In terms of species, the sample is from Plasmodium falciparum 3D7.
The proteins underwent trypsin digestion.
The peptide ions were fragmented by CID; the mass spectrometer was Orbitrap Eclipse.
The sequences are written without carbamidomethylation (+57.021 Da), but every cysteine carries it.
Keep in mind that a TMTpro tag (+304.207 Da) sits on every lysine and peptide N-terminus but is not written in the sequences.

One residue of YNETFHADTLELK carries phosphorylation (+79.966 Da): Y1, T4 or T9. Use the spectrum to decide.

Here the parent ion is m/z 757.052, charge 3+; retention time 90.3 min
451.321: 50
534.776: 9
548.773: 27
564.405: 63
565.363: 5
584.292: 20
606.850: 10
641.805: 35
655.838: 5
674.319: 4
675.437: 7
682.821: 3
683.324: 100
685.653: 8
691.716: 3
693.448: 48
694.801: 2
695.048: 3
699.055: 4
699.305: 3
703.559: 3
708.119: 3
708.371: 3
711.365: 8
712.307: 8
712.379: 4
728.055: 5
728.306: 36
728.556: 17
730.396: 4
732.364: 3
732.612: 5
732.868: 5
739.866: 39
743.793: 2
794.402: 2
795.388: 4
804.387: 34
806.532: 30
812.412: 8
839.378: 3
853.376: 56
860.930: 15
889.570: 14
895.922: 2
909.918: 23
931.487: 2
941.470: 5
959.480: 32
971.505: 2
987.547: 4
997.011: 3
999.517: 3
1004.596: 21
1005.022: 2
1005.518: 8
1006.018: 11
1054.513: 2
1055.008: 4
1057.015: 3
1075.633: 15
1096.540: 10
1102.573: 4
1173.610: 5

Checked against b6^2+ at 548.773, b8^2+ at 641.805 and b5 at 959.480: T9 fits, no fit for T4. b6^2+ at 548.773, b8^2+ at 641.805 and b5 at 959.480 can be matched with the modification on T9, but not with it on Y1. site: T9 | peptide: YNETFHADT[Phospho]LELK.

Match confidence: very high
Marked peaks: y1 +K at 451.32, y2 +L at 564.41, y3 +E at 693.45, y4 +L at 806.53, y5 +T[Phospho] at 987.55, y6 +D at 1102.57, y7 +A at 1173.61, y8^2+ +H at 655.84, b3 +YNE at 711.37, b4 +T at 812.41, b5 +F at 959.48, b6 +H at 1096.54, b6^2+ at 548.77, b7^2+ +A at 584.29, b8^2+ +D at 641.81, b11^2+ +T[Phospho]LE at 853.38, b12^2+ +L at 909.92, y3-18 at 675.44, y5-98 at 889.57, y6-98 at 1004.60, y7-98 at 1075.63, y8-98^2+ at 606.85, b4-18 at 794.40, b4-17 at 795.39, b5-18 at 941.47, b9-98^2+ at 683.32, b10-98^2+ at 739.87, b11-98^2+ at 804.39, b12-98^2+ at 860.93, a5 at 931.49